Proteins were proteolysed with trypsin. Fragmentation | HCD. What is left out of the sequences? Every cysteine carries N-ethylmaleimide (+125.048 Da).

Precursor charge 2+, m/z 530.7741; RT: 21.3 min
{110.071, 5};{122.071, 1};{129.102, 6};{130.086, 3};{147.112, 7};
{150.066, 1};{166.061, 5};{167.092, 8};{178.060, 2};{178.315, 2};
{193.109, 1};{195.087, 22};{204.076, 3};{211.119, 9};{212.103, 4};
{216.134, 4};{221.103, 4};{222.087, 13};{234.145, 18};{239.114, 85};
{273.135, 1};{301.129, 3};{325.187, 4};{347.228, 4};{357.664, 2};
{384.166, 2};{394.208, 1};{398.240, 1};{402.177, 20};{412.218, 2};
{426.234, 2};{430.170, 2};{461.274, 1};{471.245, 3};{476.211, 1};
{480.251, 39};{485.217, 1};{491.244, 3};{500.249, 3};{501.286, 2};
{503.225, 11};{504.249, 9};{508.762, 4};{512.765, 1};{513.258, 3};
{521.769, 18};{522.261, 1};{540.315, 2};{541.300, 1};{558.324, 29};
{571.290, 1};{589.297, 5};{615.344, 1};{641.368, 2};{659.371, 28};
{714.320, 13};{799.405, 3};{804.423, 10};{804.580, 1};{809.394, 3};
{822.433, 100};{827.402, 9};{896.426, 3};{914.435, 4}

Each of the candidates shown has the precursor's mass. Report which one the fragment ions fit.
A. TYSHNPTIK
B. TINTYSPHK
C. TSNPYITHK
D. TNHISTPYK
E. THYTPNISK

The answer is E, THYTPNISK.

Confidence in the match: 99%
Ions assigned: 822.433 y7 | 239.114 b2 | 480.251 y8^2+ | 558.324 y5 | 659.371 y6 | 402.177 b3 | 521.769 parent-H2O^2+ | 234.145 y2 | 714.320 b6 | 503.225 b4 | 804.423 y7-H2O | 211.119 a2 | 827.402 b7 | 147.112 y1 | 129.102 y1-H2O | 110.071 imm. H | 216.134 y2-H2O | 325.187 int. PNI | 914.435 b8 | 212.103 int. PN | 221.103 b2-H2O | 347.228 y3 | 471.245 y8-H2O^2+ | 130.086 y1-NH3 | 799.405 a7 | 809.394 b7-H2O | 896.426 b8-H2O | 301.129 int. HY | 357.664 b6^2+ | 540.315 y5-H2O | 426.234 int. TPNI | 384.166 b3-H2O | 412.218 int. PNIS | 485.217 b4-H2O | 541.300 y5-NH3 | 522.261 parent-NH3^2+ | 476.211 int. YTPN | 461.274 y4 | 273.135 int. HY-CO